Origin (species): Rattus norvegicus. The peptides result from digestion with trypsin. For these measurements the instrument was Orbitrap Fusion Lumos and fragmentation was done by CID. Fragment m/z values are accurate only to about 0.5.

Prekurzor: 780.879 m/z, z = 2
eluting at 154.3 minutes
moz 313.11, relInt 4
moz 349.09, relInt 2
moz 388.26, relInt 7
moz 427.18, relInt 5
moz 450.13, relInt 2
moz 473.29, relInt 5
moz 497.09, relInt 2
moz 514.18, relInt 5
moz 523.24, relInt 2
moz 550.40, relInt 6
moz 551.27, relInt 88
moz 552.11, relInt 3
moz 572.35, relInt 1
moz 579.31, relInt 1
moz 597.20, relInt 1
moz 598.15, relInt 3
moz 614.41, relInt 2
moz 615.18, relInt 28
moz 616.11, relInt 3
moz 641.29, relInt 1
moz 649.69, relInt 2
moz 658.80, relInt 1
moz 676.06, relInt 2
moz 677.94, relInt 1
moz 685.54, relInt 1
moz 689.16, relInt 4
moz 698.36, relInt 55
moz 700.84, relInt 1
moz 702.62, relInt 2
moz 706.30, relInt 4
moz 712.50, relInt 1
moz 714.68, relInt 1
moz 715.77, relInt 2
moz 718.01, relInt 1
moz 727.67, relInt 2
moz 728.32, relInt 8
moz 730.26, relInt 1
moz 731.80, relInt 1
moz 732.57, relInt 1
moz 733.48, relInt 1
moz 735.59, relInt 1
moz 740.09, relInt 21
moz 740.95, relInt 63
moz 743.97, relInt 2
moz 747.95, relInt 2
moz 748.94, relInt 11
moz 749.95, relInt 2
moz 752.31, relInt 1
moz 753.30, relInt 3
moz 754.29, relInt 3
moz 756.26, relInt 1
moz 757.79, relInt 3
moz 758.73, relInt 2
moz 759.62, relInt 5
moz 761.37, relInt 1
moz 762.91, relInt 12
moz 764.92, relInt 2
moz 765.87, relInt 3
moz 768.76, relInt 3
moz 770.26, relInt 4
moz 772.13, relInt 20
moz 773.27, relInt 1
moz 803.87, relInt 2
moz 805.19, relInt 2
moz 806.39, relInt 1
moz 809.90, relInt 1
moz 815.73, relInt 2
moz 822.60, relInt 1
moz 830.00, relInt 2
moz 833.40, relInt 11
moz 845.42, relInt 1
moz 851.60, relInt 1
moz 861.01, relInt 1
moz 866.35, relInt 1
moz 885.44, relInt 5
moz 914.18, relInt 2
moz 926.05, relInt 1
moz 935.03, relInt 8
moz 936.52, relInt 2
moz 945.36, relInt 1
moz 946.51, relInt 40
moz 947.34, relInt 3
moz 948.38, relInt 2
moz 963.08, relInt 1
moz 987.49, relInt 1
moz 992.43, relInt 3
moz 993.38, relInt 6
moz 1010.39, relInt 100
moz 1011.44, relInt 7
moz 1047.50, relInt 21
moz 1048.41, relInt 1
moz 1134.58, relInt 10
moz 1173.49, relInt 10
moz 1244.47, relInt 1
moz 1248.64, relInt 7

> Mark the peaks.
313.11 [y(2)] | 388.26 [b(2)] | 427.18 [y(3)] | 514.18 [y(4)] | 551.27 [b(3)] | 552.11 [b(3) 13C] | 598.15 [y(5)-NH3] | 615.18 [y(5)] | 616.11 [y(5) 13C] | 728.32 [y(6)] | 772.13 [p-H2O 2+] | 833.40 [b(6)] | 946.51 [b(7)] | 947.34 [b(7) 13C] | 992.43 [y(9)-H2O] | 993.38 [y(9)-NH3] | 1010.39 [y(9)] | 1011.44 [y(9) 13C] | 1047.50 [b(8)] | 1048.41 [b(8) 13C] | 1134.58 [b(9)] | 1173.49 [y(10)] | 1248.64 [b(10)]

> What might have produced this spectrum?
[+229.1629]-SAYPGQITSNM[+15.9949]F
Conf.: almost certain
Other candidates: none

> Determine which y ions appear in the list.
y2, y3, y4, y5, y6, y9 and y10.

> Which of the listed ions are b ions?
b2, b3, b6, b7, b8, b9 and b10.

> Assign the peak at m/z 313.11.
m/z 313.11 is labelled y(2), which refers to the last 2 residues (MF), charge 1+.

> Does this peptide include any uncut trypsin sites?
No missed sites.